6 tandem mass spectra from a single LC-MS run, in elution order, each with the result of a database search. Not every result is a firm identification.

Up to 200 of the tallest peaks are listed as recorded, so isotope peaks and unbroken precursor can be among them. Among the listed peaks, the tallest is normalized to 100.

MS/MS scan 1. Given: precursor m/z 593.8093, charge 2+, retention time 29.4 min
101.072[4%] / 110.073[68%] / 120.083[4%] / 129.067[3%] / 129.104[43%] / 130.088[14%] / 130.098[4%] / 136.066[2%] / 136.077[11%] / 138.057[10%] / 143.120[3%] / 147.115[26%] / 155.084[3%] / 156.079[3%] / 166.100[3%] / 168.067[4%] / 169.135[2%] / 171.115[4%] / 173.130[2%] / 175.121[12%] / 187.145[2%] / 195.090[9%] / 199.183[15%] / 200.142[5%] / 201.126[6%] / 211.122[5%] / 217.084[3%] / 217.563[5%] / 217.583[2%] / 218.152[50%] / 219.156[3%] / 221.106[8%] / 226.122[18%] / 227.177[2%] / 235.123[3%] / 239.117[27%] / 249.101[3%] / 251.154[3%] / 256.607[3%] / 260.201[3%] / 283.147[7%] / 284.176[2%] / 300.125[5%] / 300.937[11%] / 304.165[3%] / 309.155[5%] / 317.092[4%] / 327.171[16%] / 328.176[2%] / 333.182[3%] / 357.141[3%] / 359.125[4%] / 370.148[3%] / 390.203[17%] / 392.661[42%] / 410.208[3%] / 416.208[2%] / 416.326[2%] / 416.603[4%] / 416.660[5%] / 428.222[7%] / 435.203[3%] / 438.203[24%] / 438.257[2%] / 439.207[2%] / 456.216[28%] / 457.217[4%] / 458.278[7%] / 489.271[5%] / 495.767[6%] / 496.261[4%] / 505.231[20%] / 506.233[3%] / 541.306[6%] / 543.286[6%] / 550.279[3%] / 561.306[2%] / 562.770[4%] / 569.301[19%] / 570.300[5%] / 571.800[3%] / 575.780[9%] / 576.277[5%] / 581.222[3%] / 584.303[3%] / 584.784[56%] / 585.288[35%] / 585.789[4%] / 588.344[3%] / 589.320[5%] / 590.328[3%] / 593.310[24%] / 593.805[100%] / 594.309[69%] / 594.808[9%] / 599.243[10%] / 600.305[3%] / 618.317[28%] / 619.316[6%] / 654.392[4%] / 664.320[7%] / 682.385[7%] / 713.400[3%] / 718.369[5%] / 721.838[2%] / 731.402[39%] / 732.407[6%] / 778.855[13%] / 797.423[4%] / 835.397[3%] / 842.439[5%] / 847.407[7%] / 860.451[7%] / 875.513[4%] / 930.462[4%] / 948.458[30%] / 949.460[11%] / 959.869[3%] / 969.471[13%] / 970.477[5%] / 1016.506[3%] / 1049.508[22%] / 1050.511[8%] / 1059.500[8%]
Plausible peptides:
1. TD(-h2o)KELIDGDAK [75%]
2. T(-h2o)DKELIDGDAK [5%]
3. TDKE(-h2o)LIDGDAK [5%]
Fragment annotation, assuming the first:
y1	147.12
y2	218.15
y3	333.18
y4	390.20
y5	505.23
y6	618.32
y7	731.40
y8	860.45
y10(2+)	543.29
b3	327.17
b4	456.22
b5	569.30
b6	682.39
b7	797.42
b9	969.47
y1-H2O	129.10
y1-NH3	130.09
y2-H2O	200.14
y2-NH3	201.13
y6-H2O	600.31
y7-H2O	713.40
y8-H2O	842.44
b4-H2O	438.20
a4	428.22
a5	541.31
a6	654.39
precursor(2+)	593.81
internal-DGDA	359.13
y2 13C	219.16
b3 13C	328.18
b4-H2O 13C	439.21
b4 13C	457.22
y5 13C	506.23
b5 13C	570.30
precursor(2+) 13C	594.31
precursor(2+) 13C2	594.81
y6 13C	619.32
y7 13C	732.41
b9 13C	970.48

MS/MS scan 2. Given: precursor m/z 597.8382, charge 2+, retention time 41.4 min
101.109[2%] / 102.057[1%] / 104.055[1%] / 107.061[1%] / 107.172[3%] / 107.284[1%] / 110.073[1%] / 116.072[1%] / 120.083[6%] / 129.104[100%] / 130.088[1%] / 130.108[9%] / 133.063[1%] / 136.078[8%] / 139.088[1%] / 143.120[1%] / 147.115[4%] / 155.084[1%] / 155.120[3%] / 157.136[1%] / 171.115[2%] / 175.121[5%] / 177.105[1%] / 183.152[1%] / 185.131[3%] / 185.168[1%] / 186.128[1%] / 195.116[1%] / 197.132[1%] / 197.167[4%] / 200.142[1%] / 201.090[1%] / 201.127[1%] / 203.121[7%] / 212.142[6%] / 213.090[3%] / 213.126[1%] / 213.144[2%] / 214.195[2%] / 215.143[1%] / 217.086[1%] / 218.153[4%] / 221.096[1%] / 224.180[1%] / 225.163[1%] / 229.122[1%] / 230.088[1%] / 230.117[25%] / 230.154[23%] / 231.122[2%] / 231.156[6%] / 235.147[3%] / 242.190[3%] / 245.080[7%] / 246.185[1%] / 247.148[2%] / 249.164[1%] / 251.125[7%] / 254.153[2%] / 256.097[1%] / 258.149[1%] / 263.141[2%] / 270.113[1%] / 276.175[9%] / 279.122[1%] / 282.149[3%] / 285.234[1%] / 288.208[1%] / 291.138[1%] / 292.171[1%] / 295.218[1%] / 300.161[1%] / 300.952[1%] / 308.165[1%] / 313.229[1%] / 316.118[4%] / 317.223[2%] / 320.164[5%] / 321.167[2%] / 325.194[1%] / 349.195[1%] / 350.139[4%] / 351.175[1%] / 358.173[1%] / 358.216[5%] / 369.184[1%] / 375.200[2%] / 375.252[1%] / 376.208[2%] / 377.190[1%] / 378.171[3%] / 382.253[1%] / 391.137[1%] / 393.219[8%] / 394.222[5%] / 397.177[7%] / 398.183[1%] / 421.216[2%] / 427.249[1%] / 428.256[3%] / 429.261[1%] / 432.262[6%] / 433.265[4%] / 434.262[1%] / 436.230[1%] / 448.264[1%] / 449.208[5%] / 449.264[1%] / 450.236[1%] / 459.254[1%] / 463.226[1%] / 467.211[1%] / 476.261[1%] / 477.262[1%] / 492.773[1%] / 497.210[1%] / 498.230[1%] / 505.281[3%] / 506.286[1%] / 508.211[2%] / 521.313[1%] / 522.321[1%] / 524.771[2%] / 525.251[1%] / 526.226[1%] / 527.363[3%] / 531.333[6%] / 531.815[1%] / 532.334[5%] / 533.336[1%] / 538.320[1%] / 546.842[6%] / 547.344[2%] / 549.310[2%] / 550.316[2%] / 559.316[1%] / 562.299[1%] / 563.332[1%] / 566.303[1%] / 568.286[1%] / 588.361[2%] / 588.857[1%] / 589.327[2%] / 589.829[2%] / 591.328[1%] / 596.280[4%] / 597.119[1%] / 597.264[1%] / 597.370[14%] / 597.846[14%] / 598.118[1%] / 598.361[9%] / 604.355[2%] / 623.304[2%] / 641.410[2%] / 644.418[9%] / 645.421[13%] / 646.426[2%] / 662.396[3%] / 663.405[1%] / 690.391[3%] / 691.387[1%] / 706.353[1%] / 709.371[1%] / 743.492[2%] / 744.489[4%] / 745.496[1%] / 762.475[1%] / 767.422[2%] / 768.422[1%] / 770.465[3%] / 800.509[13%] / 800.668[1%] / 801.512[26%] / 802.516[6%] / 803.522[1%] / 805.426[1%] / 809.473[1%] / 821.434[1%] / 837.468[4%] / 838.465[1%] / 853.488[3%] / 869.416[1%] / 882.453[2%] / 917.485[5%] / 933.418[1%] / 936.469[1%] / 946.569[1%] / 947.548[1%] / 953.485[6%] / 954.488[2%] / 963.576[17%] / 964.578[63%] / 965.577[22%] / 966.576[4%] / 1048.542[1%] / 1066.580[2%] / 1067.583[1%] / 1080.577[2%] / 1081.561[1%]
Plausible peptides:
1. KIADYVFKPN [90%]
Calculated monoisotopic mass: 1193.6445 Da; Mass error: +14.5 ppm; Organism: Leuconostoc gelidum
Fragment annotation:
y1	133.06
y2	230.12
y3	358.22
y4	505.28
y5	604.36
y6	767.42
y7	882.45
y8	953.49
y9	1066.58
b2	242.19
b3	313.23
b4	428.26
b5	591.33
b6	690.39
b7	837.47
b9(2+)	531.82
y2-NH3	213.09
y8-NH3	936.47
b2-H2O	224.18
b2-NH3	225.16
b3-H2O	295.22
b8-H2O	947.55
a1	101.11
a2	214.20
a3	285.23
a5	563.33
a6	662.40
a7	809.47
precursor-NH3(2+)	589.33
imm. F	120.08
imm. Y	136.08
y2 13C	231.12
b4 13C	429.26
y4 13C	506.29
precursor-NH3(2+) 13C	589.83
a6 13C	663.41
y6 13C	768.42
b7 13C	838.47
y8 13C	954.49
y9 13C	1067.58

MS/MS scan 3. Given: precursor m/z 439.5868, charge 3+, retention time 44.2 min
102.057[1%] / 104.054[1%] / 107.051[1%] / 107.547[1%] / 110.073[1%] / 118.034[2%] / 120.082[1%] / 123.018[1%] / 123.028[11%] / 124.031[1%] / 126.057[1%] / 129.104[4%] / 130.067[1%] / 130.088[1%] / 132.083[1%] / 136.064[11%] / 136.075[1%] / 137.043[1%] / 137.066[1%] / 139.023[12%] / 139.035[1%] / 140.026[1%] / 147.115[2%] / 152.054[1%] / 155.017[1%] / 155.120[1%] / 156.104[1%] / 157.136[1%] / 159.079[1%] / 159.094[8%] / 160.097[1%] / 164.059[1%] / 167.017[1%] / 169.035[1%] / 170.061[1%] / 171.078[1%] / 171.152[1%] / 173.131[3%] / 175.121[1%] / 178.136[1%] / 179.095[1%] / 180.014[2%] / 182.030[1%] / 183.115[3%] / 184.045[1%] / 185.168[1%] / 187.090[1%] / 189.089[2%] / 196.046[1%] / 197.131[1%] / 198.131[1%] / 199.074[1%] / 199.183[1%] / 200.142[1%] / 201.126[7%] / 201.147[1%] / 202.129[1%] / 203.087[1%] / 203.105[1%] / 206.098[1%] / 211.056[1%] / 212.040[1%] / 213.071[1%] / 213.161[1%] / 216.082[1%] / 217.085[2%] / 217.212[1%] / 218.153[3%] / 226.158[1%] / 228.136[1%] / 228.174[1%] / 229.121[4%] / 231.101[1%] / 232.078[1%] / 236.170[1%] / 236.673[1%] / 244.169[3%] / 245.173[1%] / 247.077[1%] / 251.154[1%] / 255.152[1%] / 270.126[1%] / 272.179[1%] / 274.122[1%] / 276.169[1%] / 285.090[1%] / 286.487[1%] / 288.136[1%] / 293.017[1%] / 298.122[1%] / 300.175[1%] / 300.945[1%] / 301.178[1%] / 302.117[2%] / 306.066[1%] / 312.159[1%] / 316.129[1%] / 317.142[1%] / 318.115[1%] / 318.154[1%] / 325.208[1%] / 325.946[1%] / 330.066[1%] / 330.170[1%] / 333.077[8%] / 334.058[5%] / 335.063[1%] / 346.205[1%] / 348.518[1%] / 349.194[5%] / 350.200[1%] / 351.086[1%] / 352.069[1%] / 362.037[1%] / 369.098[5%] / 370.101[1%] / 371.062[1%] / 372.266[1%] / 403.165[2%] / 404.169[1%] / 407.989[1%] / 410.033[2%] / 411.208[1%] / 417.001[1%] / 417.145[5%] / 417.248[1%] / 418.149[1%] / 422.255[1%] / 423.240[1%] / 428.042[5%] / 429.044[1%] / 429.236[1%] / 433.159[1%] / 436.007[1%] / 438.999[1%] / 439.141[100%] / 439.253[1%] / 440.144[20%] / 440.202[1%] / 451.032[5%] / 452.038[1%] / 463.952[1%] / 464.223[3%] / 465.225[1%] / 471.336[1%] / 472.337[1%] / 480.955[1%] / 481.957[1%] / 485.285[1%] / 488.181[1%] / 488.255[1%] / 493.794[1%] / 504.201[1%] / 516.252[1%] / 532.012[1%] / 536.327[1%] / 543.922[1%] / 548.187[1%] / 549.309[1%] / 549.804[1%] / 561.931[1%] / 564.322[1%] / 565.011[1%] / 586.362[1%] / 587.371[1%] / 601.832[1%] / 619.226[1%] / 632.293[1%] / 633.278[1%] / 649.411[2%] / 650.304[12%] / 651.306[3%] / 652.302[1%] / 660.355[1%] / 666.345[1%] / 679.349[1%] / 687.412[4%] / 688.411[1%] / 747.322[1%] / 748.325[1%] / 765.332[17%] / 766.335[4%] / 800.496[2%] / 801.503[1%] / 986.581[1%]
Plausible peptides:
1. ISEWLTDVKPK with an M+1 precursor [99%]
Calculated monoisotopic mass: 1314.7184 Da; Organism: Leuconostoc gasicomitatum
Fragment annotation:
y1	147.12
y2	244.17
y3	372.27
y4	471.34
y4(2+)	236.17
y5	586.36
y6	687.41
y7	800.50
y8	986.58
y8(2+)	493.79
y10(2+)	601.83
b2	201.13
b3	330.17
b4	516.25
y1-H2O	129.10
y1-NH3	130.09
y2-H2O	226.16
y8-NH3(2+)	485.29
y9-H2O(2+)	549.31
b2-H2O	183.12
b3-H2O	312.16
a2	173.13
a4	488.26
precursor(3+)	439.25
imm. E	102.06
imm. W	159.09
imm. W 13C	160.10
b2 13C	202.13
y4(2+) 13C	236.67
y2 13C	245.17
y4 13C	472.34
y6 13C	688.41
y7 13C	801.50

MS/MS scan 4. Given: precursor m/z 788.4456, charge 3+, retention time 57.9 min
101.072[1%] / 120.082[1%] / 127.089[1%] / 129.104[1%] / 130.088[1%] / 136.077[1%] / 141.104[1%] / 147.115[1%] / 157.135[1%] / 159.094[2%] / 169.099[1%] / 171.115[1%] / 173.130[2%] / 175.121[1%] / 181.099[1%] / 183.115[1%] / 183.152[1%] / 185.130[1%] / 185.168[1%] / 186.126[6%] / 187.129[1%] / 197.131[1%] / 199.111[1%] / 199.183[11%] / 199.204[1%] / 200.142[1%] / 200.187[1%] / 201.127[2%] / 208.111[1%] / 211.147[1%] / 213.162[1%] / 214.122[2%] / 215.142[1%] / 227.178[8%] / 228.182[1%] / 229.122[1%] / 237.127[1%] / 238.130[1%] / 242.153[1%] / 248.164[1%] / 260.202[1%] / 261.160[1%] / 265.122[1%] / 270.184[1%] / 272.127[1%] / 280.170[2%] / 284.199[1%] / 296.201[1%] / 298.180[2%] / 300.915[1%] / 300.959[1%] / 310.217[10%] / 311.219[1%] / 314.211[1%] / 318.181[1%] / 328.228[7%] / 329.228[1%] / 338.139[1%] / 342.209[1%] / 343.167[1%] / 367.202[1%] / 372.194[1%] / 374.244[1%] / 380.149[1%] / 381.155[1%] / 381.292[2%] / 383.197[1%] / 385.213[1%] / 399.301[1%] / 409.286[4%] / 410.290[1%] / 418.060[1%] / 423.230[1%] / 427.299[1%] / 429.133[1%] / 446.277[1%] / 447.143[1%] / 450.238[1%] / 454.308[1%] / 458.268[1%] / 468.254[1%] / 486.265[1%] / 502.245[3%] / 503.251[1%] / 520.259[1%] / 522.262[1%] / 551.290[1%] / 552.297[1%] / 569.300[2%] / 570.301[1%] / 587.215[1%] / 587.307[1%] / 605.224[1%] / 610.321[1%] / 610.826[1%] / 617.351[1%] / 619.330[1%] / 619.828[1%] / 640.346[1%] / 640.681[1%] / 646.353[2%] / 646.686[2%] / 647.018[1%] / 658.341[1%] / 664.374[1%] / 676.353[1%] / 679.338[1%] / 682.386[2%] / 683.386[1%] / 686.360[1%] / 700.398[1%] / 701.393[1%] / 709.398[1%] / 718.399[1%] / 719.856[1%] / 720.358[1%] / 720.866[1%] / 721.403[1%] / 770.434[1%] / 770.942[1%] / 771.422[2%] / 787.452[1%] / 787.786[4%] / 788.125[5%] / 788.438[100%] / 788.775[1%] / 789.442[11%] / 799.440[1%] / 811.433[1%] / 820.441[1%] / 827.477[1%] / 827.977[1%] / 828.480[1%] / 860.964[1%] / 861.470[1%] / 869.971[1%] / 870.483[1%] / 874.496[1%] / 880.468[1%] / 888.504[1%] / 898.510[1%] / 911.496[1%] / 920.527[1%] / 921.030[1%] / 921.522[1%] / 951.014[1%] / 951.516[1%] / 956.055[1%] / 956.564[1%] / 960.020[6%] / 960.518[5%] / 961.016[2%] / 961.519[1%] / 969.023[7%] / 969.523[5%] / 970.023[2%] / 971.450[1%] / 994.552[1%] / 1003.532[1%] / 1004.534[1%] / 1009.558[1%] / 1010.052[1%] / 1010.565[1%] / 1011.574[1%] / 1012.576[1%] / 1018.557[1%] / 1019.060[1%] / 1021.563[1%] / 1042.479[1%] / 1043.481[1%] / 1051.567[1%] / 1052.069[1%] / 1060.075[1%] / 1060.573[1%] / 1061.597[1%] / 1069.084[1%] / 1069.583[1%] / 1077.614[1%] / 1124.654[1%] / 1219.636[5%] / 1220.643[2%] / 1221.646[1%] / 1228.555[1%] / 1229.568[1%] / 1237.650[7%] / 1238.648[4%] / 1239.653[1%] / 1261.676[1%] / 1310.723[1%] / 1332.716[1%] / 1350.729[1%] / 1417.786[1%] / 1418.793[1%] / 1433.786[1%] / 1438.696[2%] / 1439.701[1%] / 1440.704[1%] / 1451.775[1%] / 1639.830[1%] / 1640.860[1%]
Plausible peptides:
1. LITVPTVSTTIPHDVLGVW(ox)GGGK [90%]
Calculated monoisotopic mass: 2362.2896 Da; Mass error: +10.7 ppm; Organism: Leuconostoc gelidum
Fragment annotation:
y1	147.12
y3	261.16
y4	318.18
y5	520.26
y6	619.33
y7	676.35
y9	888.50
y10	1003.53
y12	1237.65
y13	1350.73
y14	1451.78
y16(2+)	820.44
y17(2+)	869.97
y19(2+)	969.02
y20(2+)	1018.56
y21(2+)	1069.08
b2	227.18
b3	328.23
b4	427.30
y1-H2O	129.10
y1-NH3	130.09
y2-H2O	186.13
y12-H2O	1219.64
y12-H2O(2+)	610.32
y12-NH3(2+)	610.83
y13-H2O	1332.72
y14-H2O	1433.79
y16-H2O(2+)	811.43
y17-H2O(2+)	860.96
y18-H2O(2+)	911.50
y19-H2O(2+)	960.02
y20-H2O(2+)	1009.56
y21-H2O(2+)	1060.08
b3-H2O	310.22
b4-H2O	409.29
a2	199.18
a4	399.30
internal-LG	171.12
internal-TV-CO	173.13
internal-PT-H2O	181.10
internal-TV-H2O	183.12
internal-IP-CO	183.15
internal-VL-CO	185.17
internal-VP	197.13
internal-PT	199.11
internal-TV	201.13
internal-IP	211.15
internal-VL	213.16
internal-IT	215.14
internal-VLG	270.18
internal-TVP-H2O	280.17
internal-ITV-H2O	296.20
internal-TVP	298.18
internal-ITV	314.21
internal-PTVS	385.21
internal-PTVST	486.27
imm. W	159.09
y2-H2O 13C	187.13
a2 13C	200.19
b2 13C	228.18
b3-H2O 13C	311.22
b3 13C	329.23
b4-H2O 13C	410.29
y17-H2O(2+) 13C	861.47
y19-H2O(2+) 13C	960.52
y19-H2O(2+) 13C2	961.02
y19-H2O(2+) 13C3	961.52
y19(2+) 13C	969.52
y19(2+) 13C2	970.02
y10 13C	1004.53
y20-H2O(2+) 13C	1010.05
y20(2+) 13C	1019.06
y21-H2O(2+) 13C	1060.57
y21(2+) 13C	1069.58
y12-H2O 13C	1220.64
y12-H2O 13C2	1221.65
y12 13C	1238.65
y12 13C2	1239.65

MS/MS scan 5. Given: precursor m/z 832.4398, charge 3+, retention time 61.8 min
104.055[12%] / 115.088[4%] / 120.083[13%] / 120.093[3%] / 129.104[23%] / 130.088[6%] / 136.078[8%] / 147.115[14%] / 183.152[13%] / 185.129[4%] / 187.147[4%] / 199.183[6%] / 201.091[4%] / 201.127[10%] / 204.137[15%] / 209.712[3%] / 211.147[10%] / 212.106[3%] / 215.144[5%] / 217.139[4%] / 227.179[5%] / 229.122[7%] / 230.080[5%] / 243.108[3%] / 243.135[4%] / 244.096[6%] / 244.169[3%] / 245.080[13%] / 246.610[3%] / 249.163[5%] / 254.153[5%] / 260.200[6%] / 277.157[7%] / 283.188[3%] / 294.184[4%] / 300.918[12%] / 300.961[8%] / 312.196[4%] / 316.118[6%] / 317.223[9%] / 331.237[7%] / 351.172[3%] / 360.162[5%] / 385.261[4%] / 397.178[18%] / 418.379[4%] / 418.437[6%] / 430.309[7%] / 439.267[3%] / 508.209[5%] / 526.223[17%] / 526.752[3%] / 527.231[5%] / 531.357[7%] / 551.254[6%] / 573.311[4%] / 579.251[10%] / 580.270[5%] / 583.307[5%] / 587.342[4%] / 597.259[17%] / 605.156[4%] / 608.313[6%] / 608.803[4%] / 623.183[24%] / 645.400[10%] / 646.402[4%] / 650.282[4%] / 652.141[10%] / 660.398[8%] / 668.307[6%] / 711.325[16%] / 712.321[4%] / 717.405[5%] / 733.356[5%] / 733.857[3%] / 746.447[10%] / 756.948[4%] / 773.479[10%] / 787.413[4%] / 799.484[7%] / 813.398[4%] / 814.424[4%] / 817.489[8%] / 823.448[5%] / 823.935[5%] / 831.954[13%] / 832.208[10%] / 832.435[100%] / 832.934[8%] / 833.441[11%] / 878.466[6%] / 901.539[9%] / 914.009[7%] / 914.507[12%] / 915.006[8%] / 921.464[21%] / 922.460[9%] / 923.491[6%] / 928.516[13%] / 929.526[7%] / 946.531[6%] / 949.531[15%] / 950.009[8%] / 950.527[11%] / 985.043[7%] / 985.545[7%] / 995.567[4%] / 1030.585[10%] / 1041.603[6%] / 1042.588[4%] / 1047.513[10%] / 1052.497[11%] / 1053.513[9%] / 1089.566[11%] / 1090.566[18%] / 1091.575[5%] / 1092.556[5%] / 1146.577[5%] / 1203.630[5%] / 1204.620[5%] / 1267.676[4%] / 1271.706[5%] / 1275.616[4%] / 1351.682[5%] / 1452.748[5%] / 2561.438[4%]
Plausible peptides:
1. VVEHDMPIMLDNAEQLETLLGK [90%]
Calculated monoisotopic mass: 2494.2447 Da; Mass error: +21.2 ppm
Fragment annotation:
y1	147.12
y2	204.14
y3	317.22
y4	430.31
y5	531.36
y6	660.40
y7	773.48
y8	901.54
y9	1030.59
b5	580.27
b6	711.33
b8	921.46
b9	1052.50
b9(2+)	526.75
b10(2+)	583.31
b13(2+)	733.36
b20(2+)	1146.58
y1-H2O	129.10
y1-NH3	130.09
y17-NH3(2+)	950.01
precursor(3+)	832.44
internal-MLD	360.16
imm. M	104.06
b13(2+) 13C	733.86
b8 13C	922.46

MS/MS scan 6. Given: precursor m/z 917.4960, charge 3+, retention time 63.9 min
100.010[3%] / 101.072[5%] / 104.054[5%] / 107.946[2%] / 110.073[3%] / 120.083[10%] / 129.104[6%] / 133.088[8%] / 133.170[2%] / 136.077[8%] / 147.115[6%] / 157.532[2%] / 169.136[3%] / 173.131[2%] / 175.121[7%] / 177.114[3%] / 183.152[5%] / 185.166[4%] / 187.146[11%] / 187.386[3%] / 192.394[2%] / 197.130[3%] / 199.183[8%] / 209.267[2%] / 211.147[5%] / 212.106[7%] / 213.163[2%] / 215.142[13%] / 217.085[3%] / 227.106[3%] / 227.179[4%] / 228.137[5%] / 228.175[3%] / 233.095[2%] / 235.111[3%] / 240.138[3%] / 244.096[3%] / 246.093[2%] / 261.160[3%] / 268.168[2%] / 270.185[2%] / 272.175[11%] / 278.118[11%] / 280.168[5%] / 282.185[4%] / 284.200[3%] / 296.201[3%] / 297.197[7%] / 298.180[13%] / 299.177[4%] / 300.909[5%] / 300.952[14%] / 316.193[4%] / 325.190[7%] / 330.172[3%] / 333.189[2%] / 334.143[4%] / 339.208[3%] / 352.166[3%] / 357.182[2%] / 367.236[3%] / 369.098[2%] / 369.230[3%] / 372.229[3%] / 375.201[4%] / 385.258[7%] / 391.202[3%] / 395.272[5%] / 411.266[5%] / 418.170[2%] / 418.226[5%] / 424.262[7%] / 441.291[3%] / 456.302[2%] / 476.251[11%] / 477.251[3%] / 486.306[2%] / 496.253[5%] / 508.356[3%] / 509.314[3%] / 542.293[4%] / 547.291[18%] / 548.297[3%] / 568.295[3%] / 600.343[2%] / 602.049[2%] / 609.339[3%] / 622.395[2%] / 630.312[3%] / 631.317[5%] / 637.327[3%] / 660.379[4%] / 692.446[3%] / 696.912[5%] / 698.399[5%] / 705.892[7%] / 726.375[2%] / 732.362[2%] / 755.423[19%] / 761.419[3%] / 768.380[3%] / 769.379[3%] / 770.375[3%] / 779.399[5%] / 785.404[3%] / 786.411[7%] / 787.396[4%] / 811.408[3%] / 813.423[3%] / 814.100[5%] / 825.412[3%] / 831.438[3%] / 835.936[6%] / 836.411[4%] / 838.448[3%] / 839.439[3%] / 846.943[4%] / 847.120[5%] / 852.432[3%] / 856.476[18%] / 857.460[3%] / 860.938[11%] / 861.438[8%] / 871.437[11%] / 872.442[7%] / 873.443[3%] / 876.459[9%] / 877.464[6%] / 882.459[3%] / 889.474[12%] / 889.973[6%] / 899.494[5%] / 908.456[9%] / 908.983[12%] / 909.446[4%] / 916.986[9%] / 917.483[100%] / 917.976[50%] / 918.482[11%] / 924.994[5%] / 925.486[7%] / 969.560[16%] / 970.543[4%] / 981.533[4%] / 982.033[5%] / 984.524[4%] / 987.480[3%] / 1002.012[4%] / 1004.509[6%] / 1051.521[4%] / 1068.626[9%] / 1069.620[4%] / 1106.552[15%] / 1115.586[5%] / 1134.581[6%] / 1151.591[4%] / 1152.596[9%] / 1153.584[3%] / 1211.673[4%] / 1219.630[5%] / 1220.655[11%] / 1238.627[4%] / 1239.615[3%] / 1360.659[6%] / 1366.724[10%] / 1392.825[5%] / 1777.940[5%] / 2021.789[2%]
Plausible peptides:
1. ITTLPLAIGGLMSDQSFQDTIATNNK with an M+1 precursor [90%]
Calculated monoisotopic mass: 2748.4004 Da; Organism: Leuconostoc gasicomitatum
Fragment annotation:
y1	147.12
y2	261.16
y3	375.20
y4	476.25
y5	547.29
y6	660.38
y7	761.42
y8	876.46
y9	1004.51
y10	1151.59
y11	1238.63
b2	215.14
b3	316.19
y1-H2O	129.10
y9-NH3	987.48
y10-NH3	1134.58
y13-H2O(2+)	732.36
y22-NH3(2+)	1152.60
b2-H2O	197.13
b3-H2O	298.18
b4-H2O	411.27
b7-H2O	692.45
a2	187.15
internal-IGG	228.14
internal-PLA	282.19
internal-AIGG	299.18
internal-DTI	330.17
internal-LPLA	395.27
internal-PLAIGG	509.31
imm. Q	101.07
imm. M	104.05
imm. F	120.08
y4 13C	477.25
y5 13C	548.30
y8 13C	877.46

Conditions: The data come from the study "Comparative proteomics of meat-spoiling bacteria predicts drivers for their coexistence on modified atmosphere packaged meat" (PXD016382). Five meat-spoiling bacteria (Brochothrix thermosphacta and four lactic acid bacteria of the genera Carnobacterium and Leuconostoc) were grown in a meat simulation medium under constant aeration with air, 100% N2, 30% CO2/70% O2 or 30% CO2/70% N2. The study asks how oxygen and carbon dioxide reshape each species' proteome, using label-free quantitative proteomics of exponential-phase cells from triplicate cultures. Conditions of this sample: material: bacterial cells; medium: meat simulation medium; time: exponential growth phase. Cleavage enzyme: trypsin. For these measurements the instrument was Q Exactive HF-X and fragmentation was done by HCD.